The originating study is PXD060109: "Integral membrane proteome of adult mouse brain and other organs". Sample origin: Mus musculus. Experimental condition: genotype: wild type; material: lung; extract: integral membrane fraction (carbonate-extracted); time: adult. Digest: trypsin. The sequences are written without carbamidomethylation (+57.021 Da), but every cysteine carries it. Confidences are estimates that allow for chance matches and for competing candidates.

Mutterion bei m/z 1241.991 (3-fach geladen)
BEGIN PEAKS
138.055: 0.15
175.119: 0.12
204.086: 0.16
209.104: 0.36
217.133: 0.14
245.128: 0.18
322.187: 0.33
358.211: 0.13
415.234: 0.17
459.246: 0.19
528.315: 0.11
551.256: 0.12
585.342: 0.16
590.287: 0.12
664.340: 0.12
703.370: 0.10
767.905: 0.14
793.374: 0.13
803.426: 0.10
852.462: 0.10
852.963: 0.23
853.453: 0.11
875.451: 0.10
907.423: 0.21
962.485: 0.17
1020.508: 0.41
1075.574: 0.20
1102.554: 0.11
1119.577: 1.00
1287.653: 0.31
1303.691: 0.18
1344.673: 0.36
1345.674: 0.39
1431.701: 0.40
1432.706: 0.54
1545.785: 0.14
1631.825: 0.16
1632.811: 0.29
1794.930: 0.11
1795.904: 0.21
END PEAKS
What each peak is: {"175.119": "y1", "459.246": "y3", "590.287": "y4", "703.370": "y5", "875.451": "y7", "962.485": "y8", "1075.574": "y9", "1287.653": "y11", "1344.673": "y12", "1431.701": "y13", "1631.825": "y15", "209.104": "b2", "322.187": "b3", "551.256": "b5", "664.340": "b6", "907.423": "b8", "1020.508": "b9", "1119.577": "b10", "852.462": "b16^2+", "1102.554": "b10-NH3", "1345.674": "b12-H2O", "217.133": "internal PF-CO", "245.128": "internal PF", "358.211": "internal PFL", "415.234": "internal PFLG", "528.315": "internal PFLGI", "585.342": "internal PFLGIG", "1432.706": "y13 isotope"}
First choice: AHLNDLENIVPFLGIGLLYSLSGPDLSTALMHFR (prob. 99%)
Bond coverage: 19 of 33
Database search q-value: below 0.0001
Stretches of unproven order: A1-H2, N4-D5, E7-N8, P11-G16, L17-Y19, S20-L21, P24-D25, T28-A29, H32-F33